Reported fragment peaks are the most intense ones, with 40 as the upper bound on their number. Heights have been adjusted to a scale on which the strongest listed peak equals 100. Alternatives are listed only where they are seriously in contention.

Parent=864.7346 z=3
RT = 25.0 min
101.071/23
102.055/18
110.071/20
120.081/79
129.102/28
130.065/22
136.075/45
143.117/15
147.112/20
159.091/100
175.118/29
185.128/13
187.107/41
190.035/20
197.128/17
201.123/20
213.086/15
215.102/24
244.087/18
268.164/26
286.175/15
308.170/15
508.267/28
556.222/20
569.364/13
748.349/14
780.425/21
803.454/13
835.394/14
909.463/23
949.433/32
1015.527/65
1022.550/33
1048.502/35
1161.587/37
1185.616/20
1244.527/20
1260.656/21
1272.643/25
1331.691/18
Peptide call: AVHYLC[Carbamidomethyl]DEQAGWFPDLDDIISK
ID confidence: tentative
Peak annotations:
101.071/23 "Imm-Q"
102.055/18 "Imm-E"
110.071/20 "Imm-H"
120.081/79 "Imm-F"
129.102/28 "y1-H2O"
130.065/22 "unassigned"
136.075/45 "Imm-Y"
143.117/15 "a2"
147.112/20 "y1"
159.091/100 "Imm-W"
175.118/29 "unassigned"
185.128/13 "unassigned"
187.107/41 "unassigned"
190.035/20 "unassigned"
197.128/17 "unassigned"
201.123/20 "unassigned"
213.086/15 "unassigned"
215.102/24 "unassigned"
244.087/18 "unassigned"
268.164/26 "unassigned"
286.175/15 "unassigned"
308.170/15 "b3"
508.267/28 "y9++"
556.222/20 "int. PDLDD"
569.364/13 "unassigned"
748.349/14 "unassigned"
780.425/21 "unassigned"
803.454/13 "y7"
835.394/14 "unassigned"
909.463/23 "unassigned"
949.433/32 "unassigned"
1015.527/65 "y9"
1022.550/33 "unassigned"
1048.502/35 "unassigned"
1161.587/37 "unassigned"
1185.616/20 "unassigned"
1244.527/20 "b11"
1260.656/21 "unassigned"
1272.643/25 "unassigned"
1331.691/18 "unassigned"

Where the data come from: Cleavage enzyme: trypsin. Peptides were fragmented with HCD and the spectra were recorded on Q Exactive HF.